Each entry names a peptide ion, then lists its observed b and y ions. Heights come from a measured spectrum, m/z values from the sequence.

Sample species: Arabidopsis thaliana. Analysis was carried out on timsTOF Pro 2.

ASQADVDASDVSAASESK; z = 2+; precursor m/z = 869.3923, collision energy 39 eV
1451.650,14%[y15] 1380.613,38%[y14] 1265.586,21%[y13] 1166.517,57%[y12] 1051.490,54%[y11]
980.453,47%[y10] 893.421,33%[y9] 758.332,100%[b8] 687.294,45%[b7] 679.326,46%[y7]
592.294,57%[y6] 572.267,68%[b6] 521.257,84%[y5] 473.199,67%[b5] 450.219,60%[y4]
363.187,76%[y3] 358.172,89%[b4] 287.135,41%[b3]

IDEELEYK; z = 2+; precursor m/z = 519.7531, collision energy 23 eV
925.415,100%[y7] 810.388,33%[y6] 729.330,31%[b6] 681.345,27%[y5] 600.288,14%[b5]
487.203,84%[b4] 439.219,13%[y3] 310.176,79%[y2]

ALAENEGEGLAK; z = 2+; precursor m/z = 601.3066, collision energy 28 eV
1017.485,100%[y10] 984.463,29%[b10] 946.448,86%[y9] 817.405,5%[y8] 703.362,50%[y7]
628.294,29%[b6] 574.320,46%[y6] 388.255,45%[y4]

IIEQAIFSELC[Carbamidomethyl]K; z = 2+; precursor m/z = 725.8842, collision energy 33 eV
1224.593,72%[y10] 1095.550,53%[y9] 967.492,55%[y8] 896.455,67%[y7] 815.466,44%[b7]
783.371,52%[y6] 668.398,48%[b6] 636.302,35%[y5] 555.314,6%[b5] 549.270,21%[y4]
484.277,100%[b4] 420.228,47%[y3]

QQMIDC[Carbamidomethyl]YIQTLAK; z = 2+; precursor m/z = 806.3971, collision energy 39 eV
1355.670,55%[y11] 1224.629,50%[y10] 1111.545,62%[y9] 996.518,70%[y8] 836.488,65%[y7]
673.424,48%[y6] 560.340,92%[y5] 432.282,100%[y4]

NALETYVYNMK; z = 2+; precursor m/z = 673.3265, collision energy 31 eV
1160.566,19%[y9] 1047.482,46%[y8] 918.439,72%[y7] 817.391,67%[y6] 692.325,90%[b6]
654.328,82%[y5] 392.196,68%[y3] 278.153,100%[y2]